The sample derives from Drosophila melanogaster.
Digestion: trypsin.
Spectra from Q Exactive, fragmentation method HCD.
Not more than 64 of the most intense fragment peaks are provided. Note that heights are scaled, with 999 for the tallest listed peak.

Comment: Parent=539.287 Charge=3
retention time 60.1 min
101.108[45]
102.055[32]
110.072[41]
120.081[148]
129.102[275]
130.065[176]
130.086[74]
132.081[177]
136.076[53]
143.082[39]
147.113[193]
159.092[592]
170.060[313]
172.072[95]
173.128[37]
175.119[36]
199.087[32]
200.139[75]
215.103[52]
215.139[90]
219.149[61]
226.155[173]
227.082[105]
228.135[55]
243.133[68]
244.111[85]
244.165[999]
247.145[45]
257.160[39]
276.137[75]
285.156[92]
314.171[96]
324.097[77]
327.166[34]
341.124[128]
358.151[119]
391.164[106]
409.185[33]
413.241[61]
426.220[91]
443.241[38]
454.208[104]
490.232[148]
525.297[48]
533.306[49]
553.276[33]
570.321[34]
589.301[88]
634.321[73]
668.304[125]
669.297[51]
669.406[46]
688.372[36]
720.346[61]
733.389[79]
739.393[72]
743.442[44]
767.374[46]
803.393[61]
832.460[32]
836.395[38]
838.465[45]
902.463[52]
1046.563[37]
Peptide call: WGNIVDVVVM[+15.9949]KDPK
Est. probability: 0.99
Matched intensity: 63%; Backbone bonds with an ion: 8 of 13; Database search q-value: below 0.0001; Organism: Drosophila melanogaster; Measured neutral mass: 1614.839 Da
Labelled peaks: y1 = 147.11, y2 = 244.17, y5 = 634.32, y6 = 733.39, y7 = 832.46, y9 = 1046.56, b2 = 244.11, b3 = 358.15, y1-H2O = 129.10, y1-NH3 = 130.09, y2-H2O = 226.16, y5-CH4SO = 570.32, b3-NH3 = 341.12, b4-NH3 = 454.21, b5-NH3 = 553.28, b6-NH3 = 668.30, b7-NH3 = 767.37, internal GN = 172.07, internal NI-CO = 200.14, internal VD = 215.10, internal NI = 228.14, internal M[+15.9949]K = 276.14, internal GNI = 285.16, internal VDV = 314.17, internal M[+15.9949]KD = 391.16, internal VDVV = 413.24, internal VM[+15.9949]KD = 490.23, Imm-K = 101.11, Imm-W = 159.09